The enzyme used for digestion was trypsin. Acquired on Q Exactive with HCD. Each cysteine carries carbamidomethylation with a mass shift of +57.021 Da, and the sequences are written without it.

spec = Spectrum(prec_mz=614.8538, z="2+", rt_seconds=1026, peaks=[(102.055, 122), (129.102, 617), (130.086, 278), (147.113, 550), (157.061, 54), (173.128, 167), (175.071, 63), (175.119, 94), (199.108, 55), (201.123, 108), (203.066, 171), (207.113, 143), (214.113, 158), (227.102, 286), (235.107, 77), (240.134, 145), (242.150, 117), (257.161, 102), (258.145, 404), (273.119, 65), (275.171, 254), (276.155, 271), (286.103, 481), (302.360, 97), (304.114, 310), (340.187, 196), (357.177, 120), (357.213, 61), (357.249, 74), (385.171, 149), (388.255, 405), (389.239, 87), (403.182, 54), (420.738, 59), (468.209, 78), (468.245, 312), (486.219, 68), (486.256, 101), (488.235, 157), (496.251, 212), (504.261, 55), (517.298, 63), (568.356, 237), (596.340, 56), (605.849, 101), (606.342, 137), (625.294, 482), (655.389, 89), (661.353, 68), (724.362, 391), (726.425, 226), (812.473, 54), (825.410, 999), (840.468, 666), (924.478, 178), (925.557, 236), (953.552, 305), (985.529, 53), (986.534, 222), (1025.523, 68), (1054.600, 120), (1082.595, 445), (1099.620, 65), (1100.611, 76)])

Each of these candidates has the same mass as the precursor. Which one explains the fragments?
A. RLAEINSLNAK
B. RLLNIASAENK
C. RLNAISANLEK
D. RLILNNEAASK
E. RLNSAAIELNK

Answer: C

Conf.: very strong
Ion assignments:
102.055 → imm E
129.102 → y1-H2O
130.086 → y1-NH3
147.113 → y1
258.145 → y2-H2O
273.119 → int SAN
276.155 → y2
357.177 → int NLE
389.239 → y3
420.738 → b8++
486.256 → y4-NH3
568.356 → b5
605.849 → p-H2O++
606.342 → p-NH3++
655.389 → b6
661.353 → y6
726.425 → b7
812.473 → a8
840.468 → b8
925.557 → a9
953.552 → b9
1054.600 → a10
1082.595 → b10